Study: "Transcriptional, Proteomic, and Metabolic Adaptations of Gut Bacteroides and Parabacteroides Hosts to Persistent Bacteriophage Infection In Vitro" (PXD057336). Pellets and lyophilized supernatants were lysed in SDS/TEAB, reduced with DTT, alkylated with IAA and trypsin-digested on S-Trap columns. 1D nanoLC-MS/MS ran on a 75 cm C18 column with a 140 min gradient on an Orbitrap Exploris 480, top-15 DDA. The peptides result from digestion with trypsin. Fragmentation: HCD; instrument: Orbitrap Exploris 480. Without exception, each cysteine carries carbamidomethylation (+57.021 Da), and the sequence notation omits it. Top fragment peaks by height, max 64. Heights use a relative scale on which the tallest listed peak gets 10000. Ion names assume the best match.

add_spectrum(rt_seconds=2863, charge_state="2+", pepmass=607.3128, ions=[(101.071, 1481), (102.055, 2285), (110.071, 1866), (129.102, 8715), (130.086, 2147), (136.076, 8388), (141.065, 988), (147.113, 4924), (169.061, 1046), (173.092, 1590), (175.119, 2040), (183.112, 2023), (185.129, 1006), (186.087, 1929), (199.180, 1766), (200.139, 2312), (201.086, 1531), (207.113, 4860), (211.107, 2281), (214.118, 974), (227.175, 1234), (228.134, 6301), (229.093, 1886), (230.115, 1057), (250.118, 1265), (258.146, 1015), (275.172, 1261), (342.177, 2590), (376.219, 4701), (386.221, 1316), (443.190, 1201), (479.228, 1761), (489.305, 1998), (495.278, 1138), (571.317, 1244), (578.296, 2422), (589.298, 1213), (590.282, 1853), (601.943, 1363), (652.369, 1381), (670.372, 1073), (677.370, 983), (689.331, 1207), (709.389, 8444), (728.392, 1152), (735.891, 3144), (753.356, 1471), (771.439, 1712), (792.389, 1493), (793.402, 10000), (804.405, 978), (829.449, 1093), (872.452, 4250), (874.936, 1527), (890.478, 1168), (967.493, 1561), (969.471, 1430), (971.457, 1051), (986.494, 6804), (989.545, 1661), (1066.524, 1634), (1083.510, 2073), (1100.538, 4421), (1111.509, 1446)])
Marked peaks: y1 at 147.113, y2 at 275.172, y3 at 376.219, y4 at 489.305, y5 at 652.369, y6 at 709.389, y7 at 872.452, y8 at 986.494, y9 at 1100.538, b2 at 228.134, b3 at 342.177, y1-H2O at 129.102, y1-NH3 at 130.086, y2-NH3 at 258.146, y8-NH3 at 969.471, y9-NH3 at 1083.510, b2-NH3 at 211.107, a2 at 200.139, NN internal at 229.093, TQ internal at 230.115, Imm-Q at 101.071, Imm-Y at 136.076
Leading candidate: INNYGYITQK - 99%
Modifications: none
Mass error: -2.3 ppm
Cleavages seen: 9 of 9
Precursor neutral mass: 1212.611 Da
Stretches of unproven order: none